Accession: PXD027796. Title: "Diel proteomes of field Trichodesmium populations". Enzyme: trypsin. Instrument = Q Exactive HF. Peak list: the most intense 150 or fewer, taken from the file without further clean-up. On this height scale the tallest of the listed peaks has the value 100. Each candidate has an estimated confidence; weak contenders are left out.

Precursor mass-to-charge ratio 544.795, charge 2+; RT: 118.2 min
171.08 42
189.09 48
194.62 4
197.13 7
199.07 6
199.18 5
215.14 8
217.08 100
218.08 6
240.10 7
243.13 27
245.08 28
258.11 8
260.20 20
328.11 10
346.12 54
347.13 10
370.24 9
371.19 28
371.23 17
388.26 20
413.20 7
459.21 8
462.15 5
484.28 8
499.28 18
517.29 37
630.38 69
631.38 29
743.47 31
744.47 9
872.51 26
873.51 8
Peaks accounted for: b2 = 217.08 | y5 = 630.38 | b3 = 346.12 | a2 = 189.09 | y4 = 517.29 | y6 = 743.47 | y5 M+1 = 631.38 | DE internal = 245.08 | EI internal = 243.13 | y7 = 872.51 | y3 = 388.26 | y2 = 260.20 | y4-H2O = 499.28 | y3-NH3 = 371.23 | b3-H2O = 328.11 | b3 M+1 = 347.13 | y3-H2O = 370.24 | y6 M+1 = 744.47 | ILEQ internal = 484.28 | y7 M+1 = 873.51 | EQ internal = 258.11 | b4 = 459.21 | EI-CO internal = 215.14 | EQ-H2O internal = 240.10 | b2 M+1 = 218.08 | b2-H2O = 199.07
Plausible peptides: {"TDEILEQLK": 0.99}
Intensity explained: 86% | Cleavages seen: 6 of 8 | Neutral mass: 1087.575 Da